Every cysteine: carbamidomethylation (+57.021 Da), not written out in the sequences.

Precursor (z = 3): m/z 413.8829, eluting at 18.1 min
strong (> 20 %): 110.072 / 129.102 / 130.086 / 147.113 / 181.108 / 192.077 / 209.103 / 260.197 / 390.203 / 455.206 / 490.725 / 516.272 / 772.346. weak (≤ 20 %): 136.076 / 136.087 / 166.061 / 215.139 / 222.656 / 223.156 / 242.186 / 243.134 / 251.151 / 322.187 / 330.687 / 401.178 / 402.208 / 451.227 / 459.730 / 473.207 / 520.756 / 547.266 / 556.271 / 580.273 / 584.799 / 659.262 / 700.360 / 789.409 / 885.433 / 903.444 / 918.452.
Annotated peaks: 147.113 = y1; 260.197 = y2; 330.687 = y5^2+; 789.409 = y6; 918.452 = y7; 459.730 = y7^2+; 516.272 = y8^2+; 584.799 = y9^2+; 390.203 = y9^3+; 209.103 = b2; 322.187 = b3; 451.227 = b4; 580.273 = b5; 490.725 = b8^2+; 547.266 = b9^2+; 129.102 = y1-H2O; 130.086 = y1-NH3; 242.186 = y2-H2O; 181.108 = a2; 215.139 = internal LE-CO; 223.156 = internal HL-CO; 243.134 = internal LE; 251.151 = internal HL; 401.178 = internal ERD; 110.072 = Imm-H
Assignment: AHLEEERDLK 99%
Mods: none
Molecular formula: C52H86N16O19
Calculated mass: 1238.6255 Da
Mass error: +1.1 ppm

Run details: The material is from Homo sapiens. Sample details: strain: HUVEC; material: endothelial cell lysate immunoprecipitate; treatment: untreated; time: 0 min; method: nanoLC-MS/MS Q Exactive, label-free DDA. Method used for fragmentation: HCD.